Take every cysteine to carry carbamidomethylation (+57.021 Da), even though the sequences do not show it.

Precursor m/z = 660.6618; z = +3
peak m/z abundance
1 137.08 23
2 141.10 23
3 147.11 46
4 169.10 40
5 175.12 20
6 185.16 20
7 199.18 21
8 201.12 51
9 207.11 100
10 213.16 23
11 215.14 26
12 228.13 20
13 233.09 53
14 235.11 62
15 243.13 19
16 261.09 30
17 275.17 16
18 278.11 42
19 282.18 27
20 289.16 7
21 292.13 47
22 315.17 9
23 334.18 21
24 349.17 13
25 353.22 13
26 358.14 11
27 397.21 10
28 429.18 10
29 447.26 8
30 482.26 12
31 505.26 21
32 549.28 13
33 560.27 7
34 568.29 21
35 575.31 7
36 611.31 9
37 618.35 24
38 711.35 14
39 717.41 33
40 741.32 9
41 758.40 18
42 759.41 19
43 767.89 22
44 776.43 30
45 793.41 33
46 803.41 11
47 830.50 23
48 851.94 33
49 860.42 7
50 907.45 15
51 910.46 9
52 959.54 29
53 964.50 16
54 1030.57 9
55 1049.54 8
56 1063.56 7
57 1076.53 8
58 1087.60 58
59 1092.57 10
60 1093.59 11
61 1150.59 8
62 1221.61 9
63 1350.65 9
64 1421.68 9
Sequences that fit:
1. YNPALAEEGKNPFSLDSK (secure)
Mods: none; Error: -0.0 ppm; Cleavages seen: 12 of 17; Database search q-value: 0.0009; Neutral mass: 1978.964 Da
Interpreted peaks:
147.11 → y1
278.11 → b2
851.94 → y16^2+
793.41 → y7
261.09 → b2-NH3
282.18 → internal-PAL
767.89 → y14^2+
568.29 → y16^3+
907.45 → y8
711.35 → y13^2+
353.22 → internal-PALA
349.17 → y3
549.28 → y5
482.26 → internal-PALAE
803.41 → y15^2+
358.14 → b3-NH3
1092.57 → y10
429.18 → b4-NH3
397.21 → y7^2+
315.17 → internal-EGK
611.31 → y11^2+
1421.68 → y13
1221.61 → y11
1350.65 → y12
560.27 → internal-PFSLD

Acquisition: enzyme=trypsin. Source instrument: Q Exactive HF.